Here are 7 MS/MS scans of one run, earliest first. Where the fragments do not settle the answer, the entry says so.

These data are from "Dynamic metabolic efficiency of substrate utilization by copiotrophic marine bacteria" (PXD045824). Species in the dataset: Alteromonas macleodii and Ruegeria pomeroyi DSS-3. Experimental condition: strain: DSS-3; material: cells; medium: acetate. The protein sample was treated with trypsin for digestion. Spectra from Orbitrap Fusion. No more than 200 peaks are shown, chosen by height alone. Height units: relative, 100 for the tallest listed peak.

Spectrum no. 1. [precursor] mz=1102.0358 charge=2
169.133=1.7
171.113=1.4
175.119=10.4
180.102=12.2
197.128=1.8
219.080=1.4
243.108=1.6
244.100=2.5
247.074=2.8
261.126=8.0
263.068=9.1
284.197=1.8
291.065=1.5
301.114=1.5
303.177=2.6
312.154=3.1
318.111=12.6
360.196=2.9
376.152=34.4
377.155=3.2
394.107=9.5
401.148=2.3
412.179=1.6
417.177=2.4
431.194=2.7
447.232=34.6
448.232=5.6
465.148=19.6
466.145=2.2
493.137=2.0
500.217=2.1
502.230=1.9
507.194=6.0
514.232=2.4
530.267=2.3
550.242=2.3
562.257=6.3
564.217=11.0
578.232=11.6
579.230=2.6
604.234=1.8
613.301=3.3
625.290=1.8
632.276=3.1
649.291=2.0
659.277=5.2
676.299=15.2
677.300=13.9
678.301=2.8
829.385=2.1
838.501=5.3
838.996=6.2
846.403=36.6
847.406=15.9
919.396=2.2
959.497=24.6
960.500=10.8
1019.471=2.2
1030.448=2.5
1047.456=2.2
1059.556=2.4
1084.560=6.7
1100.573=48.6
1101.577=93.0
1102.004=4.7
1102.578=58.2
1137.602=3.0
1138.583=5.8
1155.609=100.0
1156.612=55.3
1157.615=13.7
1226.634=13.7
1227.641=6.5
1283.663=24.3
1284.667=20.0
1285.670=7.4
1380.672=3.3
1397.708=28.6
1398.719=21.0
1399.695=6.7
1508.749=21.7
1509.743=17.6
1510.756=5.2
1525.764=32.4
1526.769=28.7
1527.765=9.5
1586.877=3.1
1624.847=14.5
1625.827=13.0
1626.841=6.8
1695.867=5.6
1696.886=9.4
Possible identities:
  IM[Oxidation]DMAVQNGAPVIGINDSGGAR with an M+1 precursor, 0.99
Matched peaks:
* 171.113 = internal-AV
* 175.119 = y1
* 197.128 = b2-CH4SO
* 219.080 = internal-DM-CO
* 243.108 = internal-QN
* 247.074 = internal-DM
* 261.126 = b2
* 263.068 = internal-M[Oxidation]D
* 284.197 = internal-IGI
* 303.177 = y3
* 312.154 = b3-CH4SO
* 318.111 = internal-DMA
* 360.196 = y4
* 376.152 = b3
* 377.155 = b3 isotope
* 394.107 = internal-M[Oxidation]DM
* 417.177 = internal-DMAV
* 447.232 = y5
* 448.232 = y5 isotope
* 465.148 = internal-M[Oxidation]DMA
* 507.194 = b4
* 514.232 = b5-CH4SO
* 562.257 = y6
* 578.232 = b5
* 579.230 = b5 isotope
* 613.301 = b6-CH4SO
* 659.277 = b6-H2O
* 676.299 = y7
* 677.300 = y7 isotope
* 678.301 = y7 2nd isotope
* 829.385 = y9-NH3
* 846.403 = y9
* 847.406 = y9 isotope
* 919.396 = b8
* 959.497 = y10
* 960.500 = y10 isotope
* 1047.456 = b10
* 1137.602 = y12-H2O
* 1138.583 = y12-NH3
* 1155.609 = y12
* 1156.612 = y12 isotope
* 1157.615 = y12 2nd isotope
* 1226.634 = y13
* 1227.641 = y13 isotope
* 1283.663 = y14
* 1284.667 = y14 isotope
* 1285.670 = y14 2nd isotope
* 1380.672 = y15-NH3
* 1397.708 = y15
* 1398.719 = y15 isotope
* 1508.749 = b15-H2O
* 1509.743 = b15-H2O isotope
* 1510.756 = b15-H2O 2nd isotope
* 1525.764 = y16
* 1526.769 = y16 isotope
* 1527.765 = y16 2nd isotope
* 1624.847 = y17
* 1695.867 = y18

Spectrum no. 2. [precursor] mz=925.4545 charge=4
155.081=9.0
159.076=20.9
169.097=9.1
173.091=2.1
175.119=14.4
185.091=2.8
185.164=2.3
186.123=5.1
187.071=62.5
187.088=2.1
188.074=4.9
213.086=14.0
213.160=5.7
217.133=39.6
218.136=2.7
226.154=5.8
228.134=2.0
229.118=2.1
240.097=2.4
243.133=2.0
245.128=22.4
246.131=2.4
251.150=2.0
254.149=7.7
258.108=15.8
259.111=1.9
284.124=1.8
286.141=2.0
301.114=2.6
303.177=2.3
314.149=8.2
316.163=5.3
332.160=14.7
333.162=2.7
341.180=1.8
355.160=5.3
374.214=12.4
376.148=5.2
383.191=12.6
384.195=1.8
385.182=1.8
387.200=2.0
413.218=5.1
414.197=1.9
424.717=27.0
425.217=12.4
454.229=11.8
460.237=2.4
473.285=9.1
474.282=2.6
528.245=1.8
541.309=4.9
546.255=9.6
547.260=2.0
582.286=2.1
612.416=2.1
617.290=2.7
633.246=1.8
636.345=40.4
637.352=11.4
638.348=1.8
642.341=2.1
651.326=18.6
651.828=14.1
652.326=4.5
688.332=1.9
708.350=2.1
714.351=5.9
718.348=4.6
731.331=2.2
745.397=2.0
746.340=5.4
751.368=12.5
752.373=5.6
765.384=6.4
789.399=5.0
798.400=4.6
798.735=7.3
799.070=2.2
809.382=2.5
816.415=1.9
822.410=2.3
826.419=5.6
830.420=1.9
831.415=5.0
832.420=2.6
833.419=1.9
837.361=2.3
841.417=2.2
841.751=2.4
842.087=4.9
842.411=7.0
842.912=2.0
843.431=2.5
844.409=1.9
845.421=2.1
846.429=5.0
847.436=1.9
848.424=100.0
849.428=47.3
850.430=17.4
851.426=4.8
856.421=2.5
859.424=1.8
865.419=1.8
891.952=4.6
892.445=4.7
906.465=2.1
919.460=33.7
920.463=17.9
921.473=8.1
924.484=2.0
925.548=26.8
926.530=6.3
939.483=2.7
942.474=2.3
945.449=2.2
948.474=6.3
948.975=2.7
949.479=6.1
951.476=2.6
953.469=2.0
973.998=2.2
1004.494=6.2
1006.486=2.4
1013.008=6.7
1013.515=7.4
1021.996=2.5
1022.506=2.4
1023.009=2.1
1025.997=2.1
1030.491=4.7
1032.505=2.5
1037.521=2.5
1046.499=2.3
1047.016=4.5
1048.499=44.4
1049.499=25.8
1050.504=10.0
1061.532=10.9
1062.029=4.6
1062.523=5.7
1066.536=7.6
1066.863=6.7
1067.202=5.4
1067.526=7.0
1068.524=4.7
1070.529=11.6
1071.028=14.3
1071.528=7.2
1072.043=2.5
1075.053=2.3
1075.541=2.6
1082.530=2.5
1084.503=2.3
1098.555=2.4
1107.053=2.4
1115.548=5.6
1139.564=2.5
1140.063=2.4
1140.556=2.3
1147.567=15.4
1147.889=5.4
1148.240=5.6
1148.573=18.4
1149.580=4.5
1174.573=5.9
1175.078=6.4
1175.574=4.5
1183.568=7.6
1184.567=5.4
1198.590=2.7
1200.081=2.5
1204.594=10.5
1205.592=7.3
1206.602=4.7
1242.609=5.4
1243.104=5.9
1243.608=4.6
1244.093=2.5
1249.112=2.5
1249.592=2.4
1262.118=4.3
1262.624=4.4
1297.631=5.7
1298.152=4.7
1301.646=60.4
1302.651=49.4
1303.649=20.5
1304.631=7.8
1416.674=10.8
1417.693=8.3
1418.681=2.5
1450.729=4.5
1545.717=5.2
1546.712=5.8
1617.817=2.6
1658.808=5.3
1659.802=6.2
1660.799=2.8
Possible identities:
  GEAPFSVDANLLHTSSEGKVLEDPGVEAPDYVAQR with an M+1 precursor, 0.90
  GEAPFSVDAN[Deamidated]LLHTSSEGKVLEDPGVEAPDYVAQR, 0.05
Matched peaks (top candidate):
* 155.081 = internal-PG
* 159.076 = a2
* 169.097 = internal-AP
* 175.119 = y1
* 185.091 = internal-DP-CO
* 185.164 = internal-VL-CO
* 186.123 = internal-GK
* 187.071 = b2
* 188.074 = b2 isotope
* 213.086 = internal-DP
* 213.160 = internal-VL
* 217.133 = internal-PF-CO
* 218.136 = internal-PF-CO isotope
* 228.134 = internal-NL
* 229.118 = internal-VE
* 240.097 = b3-H2O
* 243.133 = internal-LE
* 245.128 = internal-PF
* 246.131 = internal-PF isotope
* 251.150 = internal-LH
* 254.149 = internal-PGV
* 258.108 = b3
* 259.111 = b3 isotope
* 284.124 = internal-APD
* 286.141 = internal-VDA
* 301.114 = internal-DAN
* 303.177 = y2
* 314.149 = internal-PFS-H2O
* 316.163 = internal-APF
* 332.160 = internal-PFS
* 333.162 = internal-PFS isotope
* 355.160 = b4
* 374.214 = y3
* 376.148 = internal-PDY
* 383.191 = internal-PGVE
* 384.195 = internal-PGVE isotope
* 414.197 = internal-DANL
* 424.717 = y7^2+
* 425.217 = y7^2+ isotope
* 454.229 = internal-PGVEA
* 460.237 = y8^2+
* 473.285 = y4
* 546.255 = internal-PFSVD
* 547.260 = internal-PFSVD isotope
* 617.290 = internal-PFSVDA
* 636.345 = y5
* 637.352 = y5 isotope
* 651.326 = y12^2+
* 651.828 = y12^2+ isotope
* 652.326 = y12^2+ 2nd isotope
* 688.332 = b7
* 718.348 = b14-NH3^2+
* 751.368 = y6
* 752.373 = y6 isotope
* 830.420 = y7-H2O
* 848.424 = y7
* 849.428 = y7 isotope
* 850.430 = y7 2nd isotope
* 851.426 = y7 3rd isotope
* 919.460 = y8
* 920.463 = y8 isotope
* 921.473 = y8 2nd isotope
* 1030.491 = y9-H2O
* 1048.499 = y9
* 1049.499 = y9 isotope
* 1050.504 = y9 2nd isotope
* 1084.503 = b11-NH3
* 1147.567 = y10
* 1148.573 = y10 isotope
* 1149.580 = y10 2nd isotope
* 1204.594 = y11
* 1205.592 = y11 isotope
* 1206.602 = y11 2nd isotope
* 1242.609 = y23^2+
* 1243.104 = y23^2+ isotope
* 1243.608 = y23^2+ 2nd isotope
* 1301.646 = y12
* 1302.651 = y12 isotope
* 1303.649 = y12 2nd isotope
* 1416.674 = y13
* 1545.717 = y14
* 1546.712 = y14 isotope
* 1658.808 = y15
* 1659.802 = y15 isotope
* 1660.799 = y15 2nd isotope

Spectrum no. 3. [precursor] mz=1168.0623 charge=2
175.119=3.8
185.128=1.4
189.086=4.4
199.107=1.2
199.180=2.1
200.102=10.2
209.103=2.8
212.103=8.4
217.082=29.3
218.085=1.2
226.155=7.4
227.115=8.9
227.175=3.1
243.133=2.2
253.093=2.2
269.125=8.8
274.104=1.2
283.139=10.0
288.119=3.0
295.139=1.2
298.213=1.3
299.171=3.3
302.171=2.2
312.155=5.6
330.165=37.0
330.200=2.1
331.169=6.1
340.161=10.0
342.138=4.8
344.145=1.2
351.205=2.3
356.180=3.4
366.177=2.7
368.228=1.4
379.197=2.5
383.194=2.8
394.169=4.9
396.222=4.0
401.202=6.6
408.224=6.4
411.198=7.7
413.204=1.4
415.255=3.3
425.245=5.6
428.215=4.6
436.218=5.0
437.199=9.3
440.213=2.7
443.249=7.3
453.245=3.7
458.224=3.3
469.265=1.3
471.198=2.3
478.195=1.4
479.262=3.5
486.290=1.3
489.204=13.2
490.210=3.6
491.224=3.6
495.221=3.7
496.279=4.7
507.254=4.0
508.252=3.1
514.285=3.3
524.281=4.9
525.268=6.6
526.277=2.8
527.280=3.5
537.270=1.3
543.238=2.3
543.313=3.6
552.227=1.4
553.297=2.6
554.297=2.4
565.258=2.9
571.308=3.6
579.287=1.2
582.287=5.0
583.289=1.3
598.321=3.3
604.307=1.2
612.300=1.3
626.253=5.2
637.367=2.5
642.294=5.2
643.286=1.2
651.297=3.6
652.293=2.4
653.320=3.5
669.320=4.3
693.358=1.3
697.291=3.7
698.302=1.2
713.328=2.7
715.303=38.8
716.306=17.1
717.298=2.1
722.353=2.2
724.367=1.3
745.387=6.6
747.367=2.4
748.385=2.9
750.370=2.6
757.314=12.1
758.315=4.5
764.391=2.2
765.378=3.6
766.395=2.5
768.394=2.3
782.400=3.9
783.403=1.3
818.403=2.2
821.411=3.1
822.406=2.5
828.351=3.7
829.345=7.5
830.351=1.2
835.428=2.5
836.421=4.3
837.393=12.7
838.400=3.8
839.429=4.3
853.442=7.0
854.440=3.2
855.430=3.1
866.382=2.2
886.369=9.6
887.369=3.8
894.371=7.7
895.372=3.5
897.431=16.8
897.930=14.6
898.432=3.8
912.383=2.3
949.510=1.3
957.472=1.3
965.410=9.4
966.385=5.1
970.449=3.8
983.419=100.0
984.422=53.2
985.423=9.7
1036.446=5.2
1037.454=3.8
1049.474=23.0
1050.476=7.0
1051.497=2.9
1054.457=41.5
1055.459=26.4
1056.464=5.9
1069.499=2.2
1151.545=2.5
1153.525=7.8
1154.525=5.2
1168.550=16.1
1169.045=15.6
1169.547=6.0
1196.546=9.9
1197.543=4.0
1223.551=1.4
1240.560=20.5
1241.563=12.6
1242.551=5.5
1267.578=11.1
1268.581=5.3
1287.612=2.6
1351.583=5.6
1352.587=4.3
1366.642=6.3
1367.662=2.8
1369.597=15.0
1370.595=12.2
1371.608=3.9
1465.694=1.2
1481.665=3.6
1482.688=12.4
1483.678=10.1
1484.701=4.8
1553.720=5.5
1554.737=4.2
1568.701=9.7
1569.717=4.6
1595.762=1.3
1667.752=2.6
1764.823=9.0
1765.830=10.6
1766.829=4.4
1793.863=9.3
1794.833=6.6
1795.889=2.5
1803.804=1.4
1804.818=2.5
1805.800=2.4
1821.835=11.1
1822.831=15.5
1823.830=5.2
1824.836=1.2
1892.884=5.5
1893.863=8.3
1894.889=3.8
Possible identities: unknown

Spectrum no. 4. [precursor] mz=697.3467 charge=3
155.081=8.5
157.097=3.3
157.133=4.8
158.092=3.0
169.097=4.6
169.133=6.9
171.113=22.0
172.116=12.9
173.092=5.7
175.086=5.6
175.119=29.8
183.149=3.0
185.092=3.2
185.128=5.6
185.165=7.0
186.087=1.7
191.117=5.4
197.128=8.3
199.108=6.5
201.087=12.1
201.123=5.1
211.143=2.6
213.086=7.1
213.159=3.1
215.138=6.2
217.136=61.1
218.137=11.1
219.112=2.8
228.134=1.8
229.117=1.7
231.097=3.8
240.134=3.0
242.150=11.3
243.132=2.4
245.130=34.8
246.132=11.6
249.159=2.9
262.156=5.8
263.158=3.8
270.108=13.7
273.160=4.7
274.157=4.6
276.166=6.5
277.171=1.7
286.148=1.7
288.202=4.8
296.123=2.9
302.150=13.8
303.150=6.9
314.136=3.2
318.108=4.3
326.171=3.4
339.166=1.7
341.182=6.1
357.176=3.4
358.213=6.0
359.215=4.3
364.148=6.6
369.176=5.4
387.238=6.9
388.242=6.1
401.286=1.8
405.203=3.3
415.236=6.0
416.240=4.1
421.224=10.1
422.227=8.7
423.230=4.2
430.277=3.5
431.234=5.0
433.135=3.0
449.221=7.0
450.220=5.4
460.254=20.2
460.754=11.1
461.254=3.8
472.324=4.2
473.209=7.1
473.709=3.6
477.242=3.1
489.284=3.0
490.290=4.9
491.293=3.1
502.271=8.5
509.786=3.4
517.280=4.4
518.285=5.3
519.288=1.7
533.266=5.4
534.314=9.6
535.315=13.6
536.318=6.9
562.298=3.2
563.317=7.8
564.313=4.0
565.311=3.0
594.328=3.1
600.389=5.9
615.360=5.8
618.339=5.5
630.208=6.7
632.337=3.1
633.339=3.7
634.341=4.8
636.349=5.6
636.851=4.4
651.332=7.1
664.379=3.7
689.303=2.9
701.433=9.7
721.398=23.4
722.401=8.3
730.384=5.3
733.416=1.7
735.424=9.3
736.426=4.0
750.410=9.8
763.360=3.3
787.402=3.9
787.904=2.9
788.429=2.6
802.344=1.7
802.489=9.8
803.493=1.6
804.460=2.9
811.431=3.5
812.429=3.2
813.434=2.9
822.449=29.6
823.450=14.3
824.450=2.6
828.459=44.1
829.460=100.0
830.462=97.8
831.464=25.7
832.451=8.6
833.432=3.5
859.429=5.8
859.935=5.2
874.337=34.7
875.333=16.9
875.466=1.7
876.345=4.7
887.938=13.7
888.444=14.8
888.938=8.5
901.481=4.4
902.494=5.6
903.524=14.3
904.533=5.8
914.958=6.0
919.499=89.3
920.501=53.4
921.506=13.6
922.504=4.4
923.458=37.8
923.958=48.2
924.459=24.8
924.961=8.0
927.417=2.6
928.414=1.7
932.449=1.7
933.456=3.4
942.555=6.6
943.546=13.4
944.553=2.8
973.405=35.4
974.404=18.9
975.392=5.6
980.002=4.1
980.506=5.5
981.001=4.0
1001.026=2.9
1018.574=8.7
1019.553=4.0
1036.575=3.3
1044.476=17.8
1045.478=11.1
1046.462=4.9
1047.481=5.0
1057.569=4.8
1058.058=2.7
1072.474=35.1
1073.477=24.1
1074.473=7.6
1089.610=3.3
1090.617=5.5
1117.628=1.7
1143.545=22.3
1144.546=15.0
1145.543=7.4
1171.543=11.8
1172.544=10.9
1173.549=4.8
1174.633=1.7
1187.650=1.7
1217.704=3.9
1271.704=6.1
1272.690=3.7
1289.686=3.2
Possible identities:
  MLAGGSGYDVVVPTGTFLQR and a sodium ion in place of a proton (+21.982 Da), position not fixed by the fragments, 0.90
Matched peaks:
* 158.092 = y1-NH3
* 175.119 = y1
* 186.087 = internal-AGG
* 217.136 = a2
* 218.137 = a2 isotope
* 242.150 = internal-LAG
* 245.130 = b2
* 246.132 = b2 isotope
* 286.148 = y2-NH3
* 357.176 = internal-PTGT
* 460.254 = y8^2+
* 460.754 = y8^2+ isotope
* 461.254 = y8^2+ 2nd isotope
* 509.786 = y9^2+
* 664.379 = y5
* 721.398 = y6
* 722.401 = y6 isotope
* 787.402 = y14^2+
* 787.904 = y14^2+ isotope
* 822.449 = y7
* 823.450 = y7 isotope
* 824.450 = y7 2nd isotope
* 859.429 = y16^2+
* 859.935 = y16^2+ isotope
* 874.337 = b9
* 875.333 = b9 isotope
* 887.938 = y17^2+
* 888.444 = y17^2+ isotope
* 888.938 = y17^2+ 2nd isotope
* 901.481 = y8-H2O
* 919.499 = y8
* 920.501 = y8 isotope
* 921.506 = y8 2nd isotope
* 922.504 = y8 3rd isotope
* 923.458 = y18^2+
* 923.958 = y18^2+ isotope
* 924.459 = y18^2+ 2nd isotope
* 924.961 = y18^2+ 3rd isotope
* 973.405 = b10
* 974.404 = b10 isotope
* 980.002 = y19^2+
* 980.506 = y19^2+ isotope
* 981.001 = y19^2+ 2nd isotope
* 1018.574 = y9
* 1044.476 = a11
* 1045.478 = a11 isotope
* 1072.474 = b11
* 1073.477 = b11 isotope
* 1074.473 = b11 2nd isotope
* 1117.628 = y10
* 1143.545 = a12
* 1144.546 = a12 isotope
* 1145.543 = a12 2nd isotope
* 1171.543 = b12
* 1172.544 = b12 isotope
* 1173.549 = b12 2nd isotope

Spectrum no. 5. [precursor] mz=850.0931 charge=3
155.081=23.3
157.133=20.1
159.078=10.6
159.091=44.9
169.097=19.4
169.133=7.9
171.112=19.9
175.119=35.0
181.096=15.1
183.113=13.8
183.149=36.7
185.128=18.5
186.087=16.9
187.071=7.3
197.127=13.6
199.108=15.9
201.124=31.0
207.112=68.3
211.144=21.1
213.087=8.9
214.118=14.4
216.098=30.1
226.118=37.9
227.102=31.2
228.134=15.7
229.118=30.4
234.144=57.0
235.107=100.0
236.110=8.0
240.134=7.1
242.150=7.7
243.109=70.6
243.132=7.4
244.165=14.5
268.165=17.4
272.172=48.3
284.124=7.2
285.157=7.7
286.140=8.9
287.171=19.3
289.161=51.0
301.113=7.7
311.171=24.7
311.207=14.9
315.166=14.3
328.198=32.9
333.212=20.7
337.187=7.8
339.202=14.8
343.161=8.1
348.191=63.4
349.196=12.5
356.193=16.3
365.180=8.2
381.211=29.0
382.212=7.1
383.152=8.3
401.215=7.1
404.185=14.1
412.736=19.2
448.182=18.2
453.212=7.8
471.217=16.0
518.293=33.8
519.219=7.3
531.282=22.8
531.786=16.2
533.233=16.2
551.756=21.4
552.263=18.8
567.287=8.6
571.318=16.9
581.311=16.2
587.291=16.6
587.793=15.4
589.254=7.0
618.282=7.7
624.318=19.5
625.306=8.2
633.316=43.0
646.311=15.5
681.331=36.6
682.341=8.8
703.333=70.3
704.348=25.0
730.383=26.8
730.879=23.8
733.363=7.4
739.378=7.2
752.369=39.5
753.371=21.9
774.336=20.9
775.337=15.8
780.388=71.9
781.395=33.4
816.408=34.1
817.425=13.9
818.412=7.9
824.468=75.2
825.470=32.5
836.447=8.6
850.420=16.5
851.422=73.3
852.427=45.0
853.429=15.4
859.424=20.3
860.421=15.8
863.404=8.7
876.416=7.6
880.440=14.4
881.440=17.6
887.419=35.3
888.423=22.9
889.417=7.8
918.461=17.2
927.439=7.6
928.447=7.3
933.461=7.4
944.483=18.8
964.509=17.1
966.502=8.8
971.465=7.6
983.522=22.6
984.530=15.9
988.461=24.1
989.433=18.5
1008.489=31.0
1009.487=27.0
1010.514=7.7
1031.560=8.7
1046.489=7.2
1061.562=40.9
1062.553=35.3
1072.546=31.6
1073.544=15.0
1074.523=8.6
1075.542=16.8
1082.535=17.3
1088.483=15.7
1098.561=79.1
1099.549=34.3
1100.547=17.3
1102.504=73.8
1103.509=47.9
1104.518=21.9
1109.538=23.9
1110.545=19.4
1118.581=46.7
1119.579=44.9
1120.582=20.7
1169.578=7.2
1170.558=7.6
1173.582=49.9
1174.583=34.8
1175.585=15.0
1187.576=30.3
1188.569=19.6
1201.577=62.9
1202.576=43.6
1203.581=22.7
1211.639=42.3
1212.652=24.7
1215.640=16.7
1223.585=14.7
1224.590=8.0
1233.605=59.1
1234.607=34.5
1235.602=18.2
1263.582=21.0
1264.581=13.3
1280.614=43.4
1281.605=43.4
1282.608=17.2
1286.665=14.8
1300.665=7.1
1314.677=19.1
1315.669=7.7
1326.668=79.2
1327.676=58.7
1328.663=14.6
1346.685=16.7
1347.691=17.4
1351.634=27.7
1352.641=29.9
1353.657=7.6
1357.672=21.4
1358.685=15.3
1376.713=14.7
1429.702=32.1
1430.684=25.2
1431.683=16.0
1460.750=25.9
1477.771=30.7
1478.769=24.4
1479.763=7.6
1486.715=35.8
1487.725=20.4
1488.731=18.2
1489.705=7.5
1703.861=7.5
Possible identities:
  MWDRGQITGGVLDGPLAFDNAVSK with an M+1 precursor, 0.99
Matched peaks:
* 159.091 = immonium W
* 214.118 = internal-GGV
* 216.098 = internal-TGG
* 234.144 = y2
* 268.165 = internal-GPL
* 285.157 = internal-NAV
* 286.140 = internal-LDG
* 301.113 = internal-DNA
* 315.166 = internal-TGGV
* 333.212 = y3
* 339.202 = internal-GPLA
* 448.182 = internal-AFDN
* 518.293 = y5
* 531.282 = y10^2+
* 531.786 = y10^2+ isotope
* 551.756 = b10^2+
* 589.254 = b4
* 633.316 = y6
* 774.336 = b6
* 775.337 = b6 isotope
* 780.388 = y7
* 781.395 = y7 isotope
* 859.424 = a7
* 860.421 = a7 isotope
* 887.419 = b7
* 888.423 = b7 isotope
* 964.509 = y9
* 988.461 = b8
* 1061.562 = y10
* 1102.504 = b10
* 1103.509 = b10 isotope
* 1104.518 = b10 2nd isotope
* 1118.581 = y11
* 1119.579 = y11 isotope
* 1120.582 = y11 2nd isotope
* 1173.582 = a11
* 1174.583 = a11 isotope
* 1175.585 = a11 2nd isotope
* 1201.577 = b11
* 1202.576 = b11 isotope
* 1203.581 = b11 2nd isotope
* 1233.605 = y12
* 1234.607 = y12 isotope
* 1235.602 = y12 2nd isotope
* 1286.665 = a12
* 1314.677 = b12
* 1315.669 = b12 isotope
* 1328.663 = y13-H2O
* 1346.685 = y13
* 1347.691 = y13 isotope
* 1429.702 = b13
* 1486.715 = b14
* 1487.725 = b14 isotope
* 1488.731 = b14 2nd isotope

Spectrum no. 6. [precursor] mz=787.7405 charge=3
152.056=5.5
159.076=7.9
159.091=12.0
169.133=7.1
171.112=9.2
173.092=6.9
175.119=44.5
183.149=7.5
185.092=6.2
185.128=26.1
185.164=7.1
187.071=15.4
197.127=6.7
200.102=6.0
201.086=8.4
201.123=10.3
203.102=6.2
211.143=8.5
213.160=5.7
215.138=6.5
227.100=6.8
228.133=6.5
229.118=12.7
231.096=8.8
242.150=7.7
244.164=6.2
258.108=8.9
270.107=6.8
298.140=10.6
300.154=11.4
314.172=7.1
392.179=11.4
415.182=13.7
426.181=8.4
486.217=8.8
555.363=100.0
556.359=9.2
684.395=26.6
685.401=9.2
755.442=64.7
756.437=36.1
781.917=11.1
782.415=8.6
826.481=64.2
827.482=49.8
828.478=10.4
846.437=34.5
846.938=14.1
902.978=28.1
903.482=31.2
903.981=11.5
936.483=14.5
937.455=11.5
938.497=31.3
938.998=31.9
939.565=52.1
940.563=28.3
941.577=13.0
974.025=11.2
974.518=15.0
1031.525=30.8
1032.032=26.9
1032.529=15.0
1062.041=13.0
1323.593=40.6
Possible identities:
  ADLDAALEAMTAAGVLAAEPVALR plus a sodium ion in place of a proton (+21.982 Da), site not determined, 0.90
Matched peaks:
* 159.076 = a2
* 169.133 = internal-PV-CO
* 171.112 = internal-VA
* 173.092 = internal-TA
* 175.119 = y1
* 185.128 = internal-AL
* 185.164 = internal-VL-CO
* 187.071 = b2
* 197.127 = internal-PV
* 200.102 = internal-AAG
* 201.086 = internal-AE
* 201.123 = internal-DL-CO
* 213.160 = internal-VL
* 227.100 = internal-EP
* 228.133 = internal-AGV
* 229.118 = internal-DL
* 258.108 = internal-DAA
* 298.140 = internal-AEP
* 300.154 = b3
* 415.182 = b4
* 486.217 = b5
* 555.363 = y5
* 684.395 = y6
* 685.401 = y6 isotope
* 755.442 = y7
* 826.481 = y8
* 827.482 = y8 isotope
* 828.478 = y8 2nd isotope
* 846.437 = y17^2+
* 846.938 = y17^2+ isotope
* 902.978 = y18^2+
* 903.482 = y18^2+ isotope
* 903.981 = y18^2+ 2nd isotope
* 938.497 = y19^2+
* 938.998 = y19^2+ isotope
* 939.565 = y9
* 940.563 = y9 isotope
* 974.025 = y20^2+
* 974.518 = y20^2+ isotope
* 1031.525 = y21^2+
* 1032.032 = y21^2+ isotope
* 1032.529 = y21^2+ 2nd isotope
* 1323.593 = b14

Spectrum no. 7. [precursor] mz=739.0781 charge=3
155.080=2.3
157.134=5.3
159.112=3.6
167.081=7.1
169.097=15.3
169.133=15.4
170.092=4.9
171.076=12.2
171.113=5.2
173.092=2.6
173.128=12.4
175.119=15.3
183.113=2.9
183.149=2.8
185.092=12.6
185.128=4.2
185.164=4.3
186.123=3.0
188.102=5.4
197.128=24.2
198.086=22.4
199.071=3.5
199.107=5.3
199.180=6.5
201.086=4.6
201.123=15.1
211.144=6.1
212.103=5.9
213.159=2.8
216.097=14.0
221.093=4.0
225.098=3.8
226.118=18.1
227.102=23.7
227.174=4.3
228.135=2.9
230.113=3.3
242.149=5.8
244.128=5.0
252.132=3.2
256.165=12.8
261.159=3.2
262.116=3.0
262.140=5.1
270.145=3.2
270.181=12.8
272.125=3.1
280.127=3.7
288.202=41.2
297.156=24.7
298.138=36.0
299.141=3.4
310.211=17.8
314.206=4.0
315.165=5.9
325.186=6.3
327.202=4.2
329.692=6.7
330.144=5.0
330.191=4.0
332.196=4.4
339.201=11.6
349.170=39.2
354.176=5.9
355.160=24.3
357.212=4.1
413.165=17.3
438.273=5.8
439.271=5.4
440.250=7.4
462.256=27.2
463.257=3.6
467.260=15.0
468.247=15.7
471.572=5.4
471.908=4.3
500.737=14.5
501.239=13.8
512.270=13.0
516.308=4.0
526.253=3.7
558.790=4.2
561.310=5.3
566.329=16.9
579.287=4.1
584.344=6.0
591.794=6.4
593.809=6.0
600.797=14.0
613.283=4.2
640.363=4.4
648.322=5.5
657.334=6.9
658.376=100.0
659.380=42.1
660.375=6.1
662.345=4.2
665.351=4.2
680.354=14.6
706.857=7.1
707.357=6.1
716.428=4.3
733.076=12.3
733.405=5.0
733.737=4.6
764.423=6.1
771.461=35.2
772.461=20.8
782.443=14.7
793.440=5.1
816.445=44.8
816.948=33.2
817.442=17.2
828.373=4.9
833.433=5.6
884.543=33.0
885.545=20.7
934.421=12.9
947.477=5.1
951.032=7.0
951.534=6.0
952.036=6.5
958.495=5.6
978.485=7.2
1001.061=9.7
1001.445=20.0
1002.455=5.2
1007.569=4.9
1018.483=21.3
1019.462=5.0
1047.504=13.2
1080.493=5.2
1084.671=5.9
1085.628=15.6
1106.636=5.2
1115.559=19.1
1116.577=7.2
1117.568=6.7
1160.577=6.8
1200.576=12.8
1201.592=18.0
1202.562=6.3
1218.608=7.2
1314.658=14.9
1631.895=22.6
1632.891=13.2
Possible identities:
  QSVGLVPAEDLSLLLPVLSDK, carrying a sodium ion in place of a proton (+21.982 Da) at an undetermined site, 0.90
Matched peaks:
* 169.097 = internal-PA
* 169.133 = internal-VP-CO
* 171.113 = internal-GL
* 173.128 = internal-LS-CO
* 183.113 = internal-LS-H2O
* 183.149 = internal-LP-CO
* 185.164 = internal-LV-CO
* 188.102 = a2
* 197.128 = internal-VP
* 198.086 = b2-H2O
* 199.071 = b2-NH3
* 199.180 = internal-LL-CO
* 201.123 = internal-LS
* 211.144 = internal-LP
* 213.159 = internal-LV
* 216.097 = b2
* 227.174 = internal-LL
* 244.128 = y2-H2O
* 262.140 = y2
* 270.181 = internal-VGL
* 297.156 = b3-H2O
* 298.138 = b3-NH3
* 299.141 = b3-NH3 isotope
* 310.211 = internal-LVP
* 314.206 = internal-LSL
* 315.165 = b3
* 329.692 = y6^2+
* 330.191 = y6^2+ isotope
* 349.170 = y3
* 354.176 = b4-H2O
* 355.160 = b4-NH3
* 357.212 = internal-SVGL
* 462.256 = y4
* 463.257 = y4 isotope
* 467.260 = b5-H2O
* 468.247 = b5-NH3
* 512.270 = internal-PVLSD
* 566.329 = b6-H2O
* 584.344 = b6
* 640.363 = y6-H2O
* 658.376 = y6
* 659.380 = y6 isotope
* 733.076 = p-H2O^3+
* 733.405 = p-H2O^3+ isotope
* 733.737 = p-H2O^3+ 2nd isotope
* 771.461 = y7
* 772.461 = y7 isotope
* 816.445 = y15^2+
* 816.948 = y15^2+ isotope
* 884.543 = y8
* 885.545 = y8 isotope
* 951.032 = y18^2+
* 951.534 = y18^2+ isotope
* 952.036 = y18^2+ 2nd isotope
* 1001.445 = b10-NH3
* 1002.455 = b10-NH3 isotope
* 1018.483 = b10
* 1084.671 = y10
* 1200.576 = b12-H2O
* 1218.608 = b12
* 1314.658 = b13-NH3
* 1631.895 = y15
* 1632.891 = y15 isotope